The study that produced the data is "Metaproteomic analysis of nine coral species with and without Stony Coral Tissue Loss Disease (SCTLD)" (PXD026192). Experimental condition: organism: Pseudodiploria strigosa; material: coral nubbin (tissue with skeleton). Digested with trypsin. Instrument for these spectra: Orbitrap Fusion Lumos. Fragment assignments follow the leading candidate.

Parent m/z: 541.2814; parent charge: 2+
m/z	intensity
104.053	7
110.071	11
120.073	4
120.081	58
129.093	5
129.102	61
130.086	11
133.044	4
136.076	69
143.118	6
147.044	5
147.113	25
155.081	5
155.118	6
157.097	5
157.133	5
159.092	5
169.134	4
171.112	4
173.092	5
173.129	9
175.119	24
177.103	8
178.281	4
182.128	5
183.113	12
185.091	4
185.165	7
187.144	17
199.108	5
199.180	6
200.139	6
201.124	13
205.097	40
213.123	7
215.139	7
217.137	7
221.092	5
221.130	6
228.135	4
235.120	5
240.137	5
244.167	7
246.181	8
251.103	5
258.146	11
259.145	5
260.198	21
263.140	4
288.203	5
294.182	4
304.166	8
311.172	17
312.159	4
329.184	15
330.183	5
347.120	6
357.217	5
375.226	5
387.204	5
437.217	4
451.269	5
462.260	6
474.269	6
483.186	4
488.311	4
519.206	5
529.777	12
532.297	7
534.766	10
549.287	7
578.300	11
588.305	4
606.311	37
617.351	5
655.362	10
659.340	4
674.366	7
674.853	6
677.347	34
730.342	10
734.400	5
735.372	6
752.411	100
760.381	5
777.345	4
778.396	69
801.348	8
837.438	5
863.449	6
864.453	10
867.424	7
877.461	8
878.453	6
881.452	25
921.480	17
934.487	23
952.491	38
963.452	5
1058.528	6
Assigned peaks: 120.08 -> immonium F | 129.10 -> y_1-H2O | 130.09 -> y_1-NH3 | 147.11 -> y_1 | 177.10 -> a_2 | 205.10 -> b_2 | 240.14 -> internal GVT-H2O | 258.15 -> internal GVT | 260.20 -> y_2 | 304.17 -> b_3 | 329.18 -> internal GVTA | 347.12 -> internal GSSD | 357.22 -> y_3-H2O | 375.23 -> y_3 | 387.20 -> b_4-H2O | 462.26 -> y_4 | 549.29 -> y_5 | 588.31 -> y_6-H2O | 606.31 -> y_6 | 659.34 -> y_7-H2O | 677.35 -> y_7 | 760.38 -> y_8-H2O | 778.40 -> y_8 | 877.46 -> y_9 | 934.49 -> y_10
Best hit: FGVTAGSSDLK
Confidence in the match: 0.99
Next best: none close
Mods: none; Calculated mass: 1080.5451 Da; Precursor error: +2.9 ppm; Matched intensity: 40%; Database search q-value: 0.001; Precursor neutral mass: 1080.548 Da; Stretches of unproven order: none